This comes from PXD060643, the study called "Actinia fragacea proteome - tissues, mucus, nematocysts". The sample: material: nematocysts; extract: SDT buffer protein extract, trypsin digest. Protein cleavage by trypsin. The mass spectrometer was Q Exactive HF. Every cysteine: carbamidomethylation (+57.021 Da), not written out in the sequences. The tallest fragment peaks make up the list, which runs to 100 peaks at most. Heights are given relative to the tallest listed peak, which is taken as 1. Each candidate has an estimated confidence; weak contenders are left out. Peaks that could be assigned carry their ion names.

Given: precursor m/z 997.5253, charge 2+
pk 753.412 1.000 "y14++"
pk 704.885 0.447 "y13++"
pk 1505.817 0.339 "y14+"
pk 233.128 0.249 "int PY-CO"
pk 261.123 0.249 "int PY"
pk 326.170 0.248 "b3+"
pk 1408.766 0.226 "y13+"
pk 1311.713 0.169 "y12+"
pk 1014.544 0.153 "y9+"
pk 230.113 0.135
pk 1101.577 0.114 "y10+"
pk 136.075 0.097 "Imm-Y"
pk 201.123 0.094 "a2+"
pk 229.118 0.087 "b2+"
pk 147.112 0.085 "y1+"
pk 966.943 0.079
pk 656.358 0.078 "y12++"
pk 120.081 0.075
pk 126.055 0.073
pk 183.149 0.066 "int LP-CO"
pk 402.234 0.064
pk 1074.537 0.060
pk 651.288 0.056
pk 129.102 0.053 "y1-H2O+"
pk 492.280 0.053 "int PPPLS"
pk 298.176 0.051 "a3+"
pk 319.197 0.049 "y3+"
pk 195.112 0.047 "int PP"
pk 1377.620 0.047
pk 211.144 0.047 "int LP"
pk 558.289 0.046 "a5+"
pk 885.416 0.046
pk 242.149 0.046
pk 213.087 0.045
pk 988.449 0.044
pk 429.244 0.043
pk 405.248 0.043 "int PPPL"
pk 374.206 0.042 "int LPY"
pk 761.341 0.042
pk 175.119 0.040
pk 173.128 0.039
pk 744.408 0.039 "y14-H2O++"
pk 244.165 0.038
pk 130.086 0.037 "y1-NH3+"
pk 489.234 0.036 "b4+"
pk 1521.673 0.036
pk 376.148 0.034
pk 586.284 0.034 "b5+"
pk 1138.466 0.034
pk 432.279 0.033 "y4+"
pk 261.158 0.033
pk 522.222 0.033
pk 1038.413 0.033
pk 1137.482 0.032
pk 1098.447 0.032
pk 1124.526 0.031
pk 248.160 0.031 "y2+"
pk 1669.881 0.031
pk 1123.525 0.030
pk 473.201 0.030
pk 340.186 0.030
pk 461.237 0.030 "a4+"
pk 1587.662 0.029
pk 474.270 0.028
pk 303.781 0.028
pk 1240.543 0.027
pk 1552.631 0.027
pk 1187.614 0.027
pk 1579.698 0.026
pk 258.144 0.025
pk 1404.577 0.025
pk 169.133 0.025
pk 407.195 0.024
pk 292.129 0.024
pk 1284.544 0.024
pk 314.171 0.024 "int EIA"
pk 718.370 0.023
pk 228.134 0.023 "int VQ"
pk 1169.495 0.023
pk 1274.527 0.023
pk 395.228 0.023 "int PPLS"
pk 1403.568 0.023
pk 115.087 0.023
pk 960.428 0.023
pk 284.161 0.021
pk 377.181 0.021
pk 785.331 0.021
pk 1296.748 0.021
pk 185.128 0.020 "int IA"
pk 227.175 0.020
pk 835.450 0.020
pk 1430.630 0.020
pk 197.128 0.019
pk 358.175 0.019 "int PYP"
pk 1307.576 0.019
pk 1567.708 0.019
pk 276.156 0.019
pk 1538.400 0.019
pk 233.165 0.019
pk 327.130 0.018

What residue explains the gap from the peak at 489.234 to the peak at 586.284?
gap=97.050; residue=proline (P); residue mass=97.053

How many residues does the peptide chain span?
Its length is 18 residues.

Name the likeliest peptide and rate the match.
DLPYPPPLSPEVQEIATK
Estimated confidence: 0.99
Other possibilities: none

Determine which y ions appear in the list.
y1, y2, y3, y4, y9, y10, y12, y13 and y14.

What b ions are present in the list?
b2, b3, b4 and b5.